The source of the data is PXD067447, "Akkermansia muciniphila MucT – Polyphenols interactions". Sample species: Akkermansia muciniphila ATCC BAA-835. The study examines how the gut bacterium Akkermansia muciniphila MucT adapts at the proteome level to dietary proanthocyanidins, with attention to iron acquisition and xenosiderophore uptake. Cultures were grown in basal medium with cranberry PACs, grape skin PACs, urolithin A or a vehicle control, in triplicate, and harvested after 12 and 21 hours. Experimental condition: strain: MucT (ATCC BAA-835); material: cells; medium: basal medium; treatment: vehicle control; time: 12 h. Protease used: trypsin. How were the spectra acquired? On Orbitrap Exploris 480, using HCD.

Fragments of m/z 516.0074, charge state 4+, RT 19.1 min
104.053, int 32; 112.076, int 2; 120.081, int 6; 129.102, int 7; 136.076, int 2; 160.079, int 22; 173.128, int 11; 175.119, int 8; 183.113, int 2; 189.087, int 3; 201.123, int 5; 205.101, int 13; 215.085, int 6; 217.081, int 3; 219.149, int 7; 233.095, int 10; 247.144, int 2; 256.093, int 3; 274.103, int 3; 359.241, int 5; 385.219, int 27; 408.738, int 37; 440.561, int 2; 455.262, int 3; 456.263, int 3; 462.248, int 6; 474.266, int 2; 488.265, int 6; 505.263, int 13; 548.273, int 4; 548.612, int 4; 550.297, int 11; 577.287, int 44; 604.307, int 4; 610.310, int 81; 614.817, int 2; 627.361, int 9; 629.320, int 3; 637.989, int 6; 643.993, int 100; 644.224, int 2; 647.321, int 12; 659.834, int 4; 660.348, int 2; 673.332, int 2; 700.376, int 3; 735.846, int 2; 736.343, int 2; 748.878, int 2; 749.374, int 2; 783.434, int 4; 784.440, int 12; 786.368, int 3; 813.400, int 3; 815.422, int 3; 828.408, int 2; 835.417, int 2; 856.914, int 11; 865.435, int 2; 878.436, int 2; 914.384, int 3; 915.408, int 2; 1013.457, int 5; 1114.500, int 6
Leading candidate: MTVSEEREPADVSRDLAR - very strong
Chemical formula: C83H141N27O32S; Monoisotopic mass: 2059.9957 Da; Mass error: +2.3 ppm; Explained intensity: 74%; Cleavages seen: 12 of 17; Source protein: Adenylate kinase (adk, B2UQN1)
Annotated peaks:
- 104.053: immonium M
- 173.128: int. TV-CO
- 175.119: y1
- 183.113: int. TV-H2O
- 189.087: int. SE-CO
- 201.123: int. TV
- 205.101: a2
- 215.085: b2-H2O
- 217.081: int. SE
- 233.095: b2
- 359.241: y3
- 385.219: int. RDL
- 408.738: y7(2+)
- 462.248: y12(3+)
- 474.266: y4
- 505.263: y13(3+)
- 548.273: y14(3+)
- 548.612: y14(3+) M+1
- 550.297: y10(2+)
- 577.287: y15(3+)
- 610.310: y16(3+)
- 614.817: y11(2+)
- 643.993: y17(3+)
- 700.376: y6-NH3
- 748.878: y13-NH3(2+)
- 749.374: y13-NH3(2+) M+1
- 813.400: y14-NH3(2+)
- 856.914: y15-NH3(2+)
- 865.435: y15(2+)